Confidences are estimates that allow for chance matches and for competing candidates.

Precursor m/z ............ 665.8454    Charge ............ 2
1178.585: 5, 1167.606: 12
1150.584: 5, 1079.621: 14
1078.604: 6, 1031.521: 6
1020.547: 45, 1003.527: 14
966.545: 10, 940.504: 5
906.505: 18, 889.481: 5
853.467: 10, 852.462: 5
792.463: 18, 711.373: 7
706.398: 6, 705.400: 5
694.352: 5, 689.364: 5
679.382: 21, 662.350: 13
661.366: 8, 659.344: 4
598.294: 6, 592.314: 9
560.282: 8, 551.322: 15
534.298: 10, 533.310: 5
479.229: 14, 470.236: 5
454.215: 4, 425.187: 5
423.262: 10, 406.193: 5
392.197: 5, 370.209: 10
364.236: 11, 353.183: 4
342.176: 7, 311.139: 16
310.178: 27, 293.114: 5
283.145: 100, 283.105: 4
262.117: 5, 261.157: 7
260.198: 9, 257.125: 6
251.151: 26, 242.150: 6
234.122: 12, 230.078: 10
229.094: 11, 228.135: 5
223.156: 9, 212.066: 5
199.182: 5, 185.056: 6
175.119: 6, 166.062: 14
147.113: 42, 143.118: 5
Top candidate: YFNNLQQLYK
Estimated confidence: almost certain
Could also be: -
Calculated mass: 1329.6717 Da | Precursor mass error: +3.4 ppm | Matched intensity: 62% | Bond coverage: 9 of 9 | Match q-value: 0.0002 | Precursor neutral mass: 1329.676 Da | Residues whose order the peaks leave open: none
Fragment ions: 147.11 is y1; 228.14 is internal NL; 229.09 is internal NN; 234.12 is internal FN-28; 242.15 is internal LQ; 257.13 is internal QQ; 262.12 is internal FN; 283.15 is a2; 310.18 is y2; 311.14 is b2; 342.18 is internal NNL; 370.21 is internal LQQ; 423.26 is y3; 425.19 is b3; 470.24 is internal NNLQ; 533.31 is y4-18; 534.30 is y4-17; 551.32 is y4; 662.35 is y5-17; 679.38 is y5; 792.46 is y6; 889.48 is y7-17; 906.51 is y7; 1003.53 is y8-17; 1020.55 is y8; 1150.58 is y9-17; 1167.61 is y9

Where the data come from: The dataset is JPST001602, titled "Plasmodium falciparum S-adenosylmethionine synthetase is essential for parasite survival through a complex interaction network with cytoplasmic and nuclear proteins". Protease used: trypsin. Fragmentation type: HCD.